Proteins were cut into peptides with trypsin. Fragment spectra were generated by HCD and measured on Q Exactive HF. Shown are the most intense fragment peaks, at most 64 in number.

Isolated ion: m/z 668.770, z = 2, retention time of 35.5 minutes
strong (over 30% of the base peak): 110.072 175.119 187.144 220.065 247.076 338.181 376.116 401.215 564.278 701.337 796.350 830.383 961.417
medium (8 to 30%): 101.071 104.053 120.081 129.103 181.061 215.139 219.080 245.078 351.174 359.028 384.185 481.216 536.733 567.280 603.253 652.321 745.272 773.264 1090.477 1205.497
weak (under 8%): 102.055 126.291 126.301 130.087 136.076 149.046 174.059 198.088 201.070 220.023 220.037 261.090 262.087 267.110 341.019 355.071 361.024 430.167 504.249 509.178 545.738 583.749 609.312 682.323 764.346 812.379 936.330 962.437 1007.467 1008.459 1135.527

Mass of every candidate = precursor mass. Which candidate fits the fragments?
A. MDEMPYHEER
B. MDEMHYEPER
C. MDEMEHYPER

C, i.e. MDEMEHYPER. How many b and y ions does each candidate match? 10 for A, 12 for B and 16 for C.

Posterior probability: 99%
Assignments: E immonium at 102.055; M immonium at 104.053; H immonium at 110.072; Y immonium at 136.076; y1 at 175.119; a2 at 219.080; int(DE) at 245.078; b2 at 247.076; int(EM) at 261.090; int(EH) at 267.110; y5^2 at 351.174; b3 at 376.116; y3-NH3 at 384.185; y3 at 401.215; y7^2 at 481.216; y8-H2O^2 at 536.733; y8^2 at 545.738; y4 at 564.278; y9^2 at 603.253; y5 at 701.337; a6 at 745.272; b6 at 773.264; y6-H2O at 812.379; y6 at 830.383; b7 at 936.330; y7 at 961.417; y8 at 1090.477; y9 at 1205.497